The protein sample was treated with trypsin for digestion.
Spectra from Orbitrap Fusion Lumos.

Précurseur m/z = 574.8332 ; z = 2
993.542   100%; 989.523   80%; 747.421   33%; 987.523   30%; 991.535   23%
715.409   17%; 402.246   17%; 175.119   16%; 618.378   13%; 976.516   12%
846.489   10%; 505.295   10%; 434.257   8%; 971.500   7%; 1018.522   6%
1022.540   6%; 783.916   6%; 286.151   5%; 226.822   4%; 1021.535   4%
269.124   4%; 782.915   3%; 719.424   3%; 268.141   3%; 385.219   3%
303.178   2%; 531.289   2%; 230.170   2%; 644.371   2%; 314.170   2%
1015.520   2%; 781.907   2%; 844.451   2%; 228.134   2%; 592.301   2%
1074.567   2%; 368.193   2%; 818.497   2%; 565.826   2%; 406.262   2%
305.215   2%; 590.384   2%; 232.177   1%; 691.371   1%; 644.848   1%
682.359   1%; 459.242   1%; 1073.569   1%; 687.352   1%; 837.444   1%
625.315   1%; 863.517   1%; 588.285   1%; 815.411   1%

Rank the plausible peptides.
1. (tmtpro)-EALEVQR 0.99

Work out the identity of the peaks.
b4: 747.421
y6: 715.409
y3: 402.246
y1: 175.119
b3: 618.378
b5: 846.489
b2: 505.295
b1: 434.257
y2-NH3: 286.151
a4: 719.424
y3-NH3: 385.219
y2: 303.178
y4: 531.289
y5: 644.371
internal-ALE: 314.170
a5: 818.497
parent-H2O^2: 565.826
a1: 406.262
intact tag: 305.215
a3: 590.384

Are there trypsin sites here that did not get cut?
There are none.

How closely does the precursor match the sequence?
The mass error is -0.3 ppm, as the calculated m/z is 574.8334.

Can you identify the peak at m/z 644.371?
mz=644.371; ion=y5; description=the last 5 residues (LEVQR), charge 1+